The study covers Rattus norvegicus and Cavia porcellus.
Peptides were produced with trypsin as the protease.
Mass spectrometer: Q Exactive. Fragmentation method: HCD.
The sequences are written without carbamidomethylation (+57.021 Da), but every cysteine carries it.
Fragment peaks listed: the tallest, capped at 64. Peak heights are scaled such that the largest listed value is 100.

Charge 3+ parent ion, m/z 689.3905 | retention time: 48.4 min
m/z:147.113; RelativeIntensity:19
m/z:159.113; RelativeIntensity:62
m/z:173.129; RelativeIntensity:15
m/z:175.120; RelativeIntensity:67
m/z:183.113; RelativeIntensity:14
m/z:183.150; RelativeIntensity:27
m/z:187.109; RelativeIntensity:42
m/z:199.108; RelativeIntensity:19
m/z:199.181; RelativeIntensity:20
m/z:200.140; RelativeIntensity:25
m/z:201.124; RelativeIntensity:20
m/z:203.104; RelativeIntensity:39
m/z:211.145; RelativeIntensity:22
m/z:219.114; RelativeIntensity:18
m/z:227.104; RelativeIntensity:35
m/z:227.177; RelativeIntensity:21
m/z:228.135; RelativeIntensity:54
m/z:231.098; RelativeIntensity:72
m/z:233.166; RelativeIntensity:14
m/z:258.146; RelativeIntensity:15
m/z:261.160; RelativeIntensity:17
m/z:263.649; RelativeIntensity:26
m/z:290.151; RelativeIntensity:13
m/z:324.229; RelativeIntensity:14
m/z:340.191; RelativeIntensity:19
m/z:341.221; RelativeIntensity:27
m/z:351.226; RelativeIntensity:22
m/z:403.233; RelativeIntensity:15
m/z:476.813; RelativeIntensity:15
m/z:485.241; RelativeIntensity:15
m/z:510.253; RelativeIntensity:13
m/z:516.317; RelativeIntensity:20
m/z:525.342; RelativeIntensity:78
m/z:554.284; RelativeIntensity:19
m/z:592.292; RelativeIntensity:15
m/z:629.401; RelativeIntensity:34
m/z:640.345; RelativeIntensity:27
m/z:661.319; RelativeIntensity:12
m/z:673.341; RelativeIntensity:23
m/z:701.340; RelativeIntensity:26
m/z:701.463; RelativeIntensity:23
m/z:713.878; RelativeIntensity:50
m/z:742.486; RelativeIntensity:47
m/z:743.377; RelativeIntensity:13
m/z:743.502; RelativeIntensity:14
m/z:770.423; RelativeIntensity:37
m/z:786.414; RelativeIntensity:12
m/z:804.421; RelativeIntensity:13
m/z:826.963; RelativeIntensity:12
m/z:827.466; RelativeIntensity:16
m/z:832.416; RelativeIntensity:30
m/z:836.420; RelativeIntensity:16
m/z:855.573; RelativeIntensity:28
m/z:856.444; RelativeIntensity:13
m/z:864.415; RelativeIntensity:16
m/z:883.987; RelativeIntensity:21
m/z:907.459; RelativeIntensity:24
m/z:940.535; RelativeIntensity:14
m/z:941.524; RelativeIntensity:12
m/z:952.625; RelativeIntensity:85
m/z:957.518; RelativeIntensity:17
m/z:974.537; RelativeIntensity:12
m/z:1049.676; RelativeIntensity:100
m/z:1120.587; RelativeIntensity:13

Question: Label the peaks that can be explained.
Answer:
a2: 159.113
y1: 175.120
b2: 187.109
int VSA: 258.146
int FAA: 290.151
int INL: 341.221
y6^2: 351.226
int LFAA: 403.233
y12^2: 640.345
y13^2: 713.878
y14^2: 770.423
y15^2: 826.963
y15^2 iso1: 827.466
y16^2: 883.987
y17^2: 940.535
y9-NH3: 957.518
y9: 974.537
y10-NH3: 1120.587

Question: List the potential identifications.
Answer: SVINLLFAAYTGDVSALRR (confidence 99%)

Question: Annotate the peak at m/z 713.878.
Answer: m/z 713.878, ion y13^2, the last 13 residues (FAAYTGDVSALRR), charge 2+.

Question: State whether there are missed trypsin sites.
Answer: After R18; 1 in total.

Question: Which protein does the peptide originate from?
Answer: Glutaminase kidney isoform, mitochondrial (Gls, P13264, Rattus norvegicus), residues 558 to 576 (shared; other genes: 1).